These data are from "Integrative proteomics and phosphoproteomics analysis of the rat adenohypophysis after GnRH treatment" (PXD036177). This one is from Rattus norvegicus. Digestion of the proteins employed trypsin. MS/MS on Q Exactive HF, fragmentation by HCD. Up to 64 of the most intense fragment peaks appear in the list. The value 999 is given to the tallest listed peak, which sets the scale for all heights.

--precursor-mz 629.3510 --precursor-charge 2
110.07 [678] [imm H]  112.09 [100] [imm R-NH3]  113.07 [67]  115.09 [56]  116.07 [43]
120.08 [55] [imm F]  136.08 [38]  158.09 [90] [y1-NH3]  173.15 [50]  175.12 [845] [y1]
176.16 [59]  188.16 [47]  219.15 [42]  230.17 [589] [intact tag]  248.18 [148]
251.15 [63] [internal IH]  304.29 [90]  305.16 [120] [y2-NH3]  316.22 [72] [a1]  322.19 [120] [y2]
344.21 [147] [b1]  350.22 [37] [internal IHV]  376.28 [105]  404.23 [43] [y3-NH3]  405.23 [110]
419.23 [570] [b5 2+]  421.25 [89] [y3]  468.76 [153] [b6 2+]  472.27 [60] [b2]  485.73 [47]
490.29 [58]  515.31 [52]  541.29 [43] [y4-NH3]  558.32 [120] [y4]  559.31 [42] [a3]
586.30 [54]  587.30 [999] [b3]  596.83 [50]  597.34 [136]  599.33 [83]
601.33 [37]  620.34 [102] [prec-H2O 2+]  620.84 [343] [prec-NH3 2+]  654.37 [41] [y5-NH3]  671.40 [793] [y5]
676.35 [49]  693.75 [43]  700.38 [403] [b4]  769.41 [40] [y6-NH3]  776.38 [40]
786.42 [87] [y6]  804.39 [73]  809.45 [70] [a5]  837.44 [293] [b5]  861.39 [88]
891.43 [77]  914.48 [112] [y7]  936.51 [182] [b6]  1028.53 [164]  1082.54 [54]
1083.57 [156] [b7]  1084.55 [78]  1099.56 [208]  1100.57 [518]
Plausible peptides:
1. [+229.1629]-NQDIHVFR, probability 99%
PTMs: a TMT 6/10/11-plex tag on the N-terminus
Chemical formula: C53[13C]4H89N16[15N]O15
Theoretical neutral mass: 1256.6829 Da
Share of listed intensity explained: 73%
Bond coverage: 7 of 7
Neutral mass: 1256.687 Da